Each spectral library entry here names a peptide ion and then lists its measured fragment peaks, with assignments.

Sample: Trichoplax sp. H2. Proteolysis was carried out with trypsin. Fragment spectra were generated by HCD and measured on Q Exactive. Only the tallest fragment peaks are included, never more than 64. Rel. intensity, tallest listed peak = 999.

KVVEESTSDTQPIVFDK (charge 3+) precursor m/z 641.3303
	136.076 : 105
	147.112 : 158 = y1+
	153.066 : 27
	157.133 : 237
	166.053 : 25
	171.076 : 119 = int. ST-H2O
	173.128 : 112
	175.119 : 95
	183.149 : 366
	185.128 : 54
	185.165 : 58
	189.086 : 131 = int. ST
	195.076 : 29
	199.071 : 103 = int. ES-H2O
	201.123 : 127 = int. VE-CO
	203.066 : 28 = int. SD
	211.144 : 253 = b2-NH3+
	212.103 : 57 = int. TQ-H2O
	216.098 : 64
	217.081 : 90 = int. ES
	228.171 : 28 = b2+
	229.118 : 46 = int. VE
	230.114 : 123 = int. TQ
	237.090 : 112
	242.150 : 61
	248.161 : 28
	262.138 : 183 = y2+
	286.103 : 96
	292.128 : 44
	310.211 : 215 = b3-NH3+
	316.097 : 53
	327.238 : 145 = b3+
	350.171 : 57
	359.710 : 265 = y6++
	362.169 : 29 = int. VFD
	387.200 : 27 = b7++
	409.208 : 353 = y3+
	414.737 : 87 = y7-H2O++
	429.288 : 25
	456.284 : 66 = b4+
	508.276 : 291 = y4+
	538.762 : 112 = b10++
	569.641 : 58
	572.307 : 123 = int. PIVFD
	585.325 : 129 = b5+
	621.363 : 75 = y5+
	632.329 : 31
	672.362 : 54 = b6+
	691.367 : 31
	718.411 : 999 = y6+
	727.403 : 87
	755.398 : 51 = b7-H2O+
	773.406 : 68 = b7+
	786.478 : 31
	809.381 : 29
	829.440 : 103 = y7-NH3+
	853.449 : 30
	854.434 : 78
	860.439 : 58 = b8+
	975.461 : 216 = b9+
	1058.509 : 32 = b10-H2O+
	1076.520 : 61 = b10+
	1097.515 : 192
	1204.587 : 63 = b11+
Probability: 99%

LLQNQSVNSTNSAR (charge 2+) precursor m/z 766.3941
	131.043 : 147
	156.555 : 177
	175.120 : 249 = y1+
	198.086 : 208 = int. QS-H2O
	199.180 : 399 = a2+
	214.159 : 169
	216.097 : 188 = int. QS
	227.175 : 202 = b2+
	243.108 : 255 = int. QN
	355.234 : 200 = b3+
	635.314 : 192 = y6+
	644.803 : 221 = y12-NH3++
	669.500 : 188
	749.350 : 999 = y7+
	848.417 : 309 = y8+
	935.453 : 329 = y9+
	1177.539 : 755 = y11+
	1288.566 : 299 = y12-NH3+
Probability: 99%

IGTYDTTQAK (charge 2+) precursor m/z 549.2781
	84.045 : 180 = imm Q-NH3
	84.081 : 931 = imm K-NH3
	86.097 : 999 = imm L/I
	96.754 : 32
	96.760 : 40
	101.072 : 116 = imm Q
	102.055 : 86
	110.071 : 606
	129.102 : 368 = y1-H2O+
	130.086 : 91 = y1-NH3+
	133.043 : 98
	136.076 : 244 = imm Y
	143.118 : 37 = a2+
	147.113 : 120 = y1+
	157.097 : 97
	159.076 : 76
	171.113 : 142 = b2+
	173.128 : 31
	175.118 : 196
	185.092 : 70
	186.123 : 236
	197.165 : 28
	223.107 : 92
	225.098 : 93
	226.156 : 26
	237.121 : 122
	251.102 : 227
	254.149 : 26 = b3-H2O+
	255.144 : 70
	265.118 : 28
	270.180 : 30
	272.172 : 131
	273.155 : 90
	281.196 : 66
	282.181 : 32
	299.138 : 32
	299.207 : 88
	304.139 : 68
	364.185 : 100
	371.239 : 73
	375.235 : 58
	386.240 : 34
	448.767 : 37
	457.237 : 270
	462.274 : 33
	483.729 : 125 = y9-H2O++
	486.273 : 27
	496.738 : 30
	500.751 : 135
	502.265 : 68
	520.278 : 66
	521.308 : 158
	531.291 : 125
	535.265 : 128
	620.752 : 66
	621.256 : 67
	662.369 : 174
	663.331 : 188 = y6+
	752.316 : 130
	776.404 : 312
	826.386 : 111 = y7+
	913.461 : 30
	966.448 : 29 = y9-H2O+
	984.458 : 69 = y9+
Probability: 99%

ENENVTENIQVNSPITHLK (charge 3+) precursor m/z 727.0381
	159.091 : 177
	171.112 : 204
	175.086 : 99
	175.119 : 138
	181.060 : 55
	183.113 : 57
	197.128 : 101
	200.139 : 152
	201.069 : 50
	201.106 : 86
	201.123 : 56
	213.087 : 49
	216.098 : 93 = a2+
	217.097 : 153
	226.082 : 214 = b2-H2O+
	231.097 : 134
	234.124 : 999
	240.133 : 94
	242.150 : 449
	244.092 : 257 = b2+
	262.118 : 526
	273.119 : 107
	289.161 : 183
	302.115 : 170
	310.175 : 118
	311.174 : 55
	338.098 : 56
	345.140 : 126 = a3+
	355.069 : 57
	358.177 : 49
	369.176 : 106
	375.202 : 514
	397.189 : 54
	397.252 : 52 = y3+
	418.202 : 55
	429.089 : 50
	469.165 : 105 = b4-H2O+
	487.735 : 58
	498.303 : 95 = y4+
	682.381 : 50 = y12++
	707.168 : 167
	708.443 : 214 = y6+
	739.406 : 54
	764.344 : 104
	795.470 : 118 = y7+
	852.408 : 94
	863.255 : 343
	863.406 : 82
	864.412 : 123
	896.376 : 54
	909.503 : 193 = y8+
	974.290 : 49
	974.465 : 183
	991.315 : 135
	1008.596 : 184 = y9+
	1010.465 : 258
	1011.482 : 185
	1067.552 : 52
	1078.342 : 800
	1111.528 : 129
	1112.531 : 266
	1119.620 : 95 = y10-NH3+
	1136.642 : 155 = y10+
	1191.422 : 349
Probability: 99%

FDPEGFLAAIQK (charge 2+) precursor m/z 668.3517
	96.755 : 59
	101.071 : 89 = imm Q
	102.055 : 100 = imm E
	110.071 : 160
	120.081 : 999 = imm F
	129.102 : 407 = y1-H2O+
	130.086 : 135 = y1-NH3+
	136.075 : 223
	145.097 : 57
	147.112 : 234 = y1+
	159.091 : 76
	159.113 : 77
	173.128 : 124
	175.118 : 67
	183.112 : 151
	185.165 : 51
	186.123 : 53
	187.144 : 64
	197.128 : 48
	199.107 : 321 = int. PE-CO
	199.180 : 54
	200.139 : 60
	201.123 : 118
	203.117 : 269
	211.107 : 77
	212.103 : 67
	213.086 : 46 = int. DP
	215.138 : 61
	217.097 : 156
	227.102 : 393 = int. PE
	228.133 : 117
	235.107 : 161 = a2+
	240.133 : 54
	243.133 : 57
	251.121 : 162
	257.159 : 83 = y2-H2O+
	258.144 : 141 = y2-NH3+
	263.102 : 138 = b2+
	275.171 : 172 = y2+
	284.123 : 109 = int. PEG
	303.213 : 65
	342.129 : 49 = int. DPE
	362.201 : 47
	388.254 : 55 = y3+
	403.196 : 72
	406.211 : 61
	431.192 : 68 = int. PEGF
	459.291 : 103 = y4+
	460.255 : 48
	528.297 : 64 = y10-H2O++
	530.331 : 142 = y5+
	535.254 : 48
	537.302 : 601 = y10++
	544.275 : 60 = int. PEGFL
	564.312 : 76
	643.415 : 116 = y6+
	648.341 : 86
	686.349 : 56
	790.475 : 51 = y7+
	799.436 : 56
	831.440 : 74
	847.501 : 418 = y8+
	976.548 : 160 = y9+
	1073.599 : 128 = y10+
Probability: 99%